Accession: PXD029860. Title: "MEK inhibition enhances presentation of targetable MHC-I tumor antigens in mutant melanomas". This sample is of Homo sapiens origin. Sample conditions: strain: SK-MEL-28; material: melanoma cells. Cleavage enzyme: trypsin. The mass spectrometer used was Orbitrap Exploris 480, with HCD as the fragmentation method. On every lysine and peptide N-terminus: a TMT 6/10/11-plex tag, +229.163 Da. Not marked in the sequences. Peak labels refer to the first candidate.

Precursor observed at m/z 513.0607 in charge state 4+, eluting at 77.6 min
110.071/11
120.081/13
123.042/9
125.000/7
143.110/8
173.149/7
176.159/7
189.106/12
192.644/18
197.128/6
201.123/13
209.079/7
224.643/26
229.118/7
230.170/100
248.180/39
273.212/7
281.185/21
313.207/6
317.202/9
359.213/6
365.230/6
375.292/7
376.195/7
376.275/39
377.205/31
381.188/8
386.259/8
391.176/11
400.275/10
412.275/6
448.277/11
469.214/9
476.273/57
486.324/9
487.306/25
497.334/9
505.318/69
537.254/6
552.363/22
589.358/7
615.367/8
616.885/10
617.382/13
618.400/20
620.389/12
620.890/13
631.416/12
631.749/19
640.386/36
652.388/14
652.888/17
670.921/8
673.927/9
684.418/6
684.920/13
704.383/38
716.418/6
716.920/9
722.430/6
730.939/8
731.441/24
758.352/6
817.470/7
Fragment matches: 230.170 (cleaved tag) | 505.318 (y2+) | 476.273 (b2+) | 376.275 (y1+) | 704.383 (b4+) | 640.386 (b4-CH4SO+) | 377.205 (b1+) | 487.306 (y2-H2O+) | 552.363 (y5++) | 618.400 (y3+) | 652.888 (b7++ M+1) | 652.388 (b7++) | 617.382 (y6++ M+1) | 448.277 (a2+) | 616.885 (y6++) | 716.920 (b8++ M+1) | 615.367 (internal EKQ) | 730.939 (y8++) | 589.358 (b3+) | 817.470 (b5+) | 716.418 (b8++) | 412.275 (b2-CH4SO+) | 722.430 (y8-NH3++)
Proposed sequence: M[+15.9949]VIDLEKQIEK
Certainty: very strong
Calculated monoisotopic mass: 2048.2160 Da
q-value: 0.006
From protein: Pre-mRNA-splicing factor SYF2 (SYF2, O95926)
Residues: 182-192
Species: Homo sapiens
Neutral mass: 2048.214 Da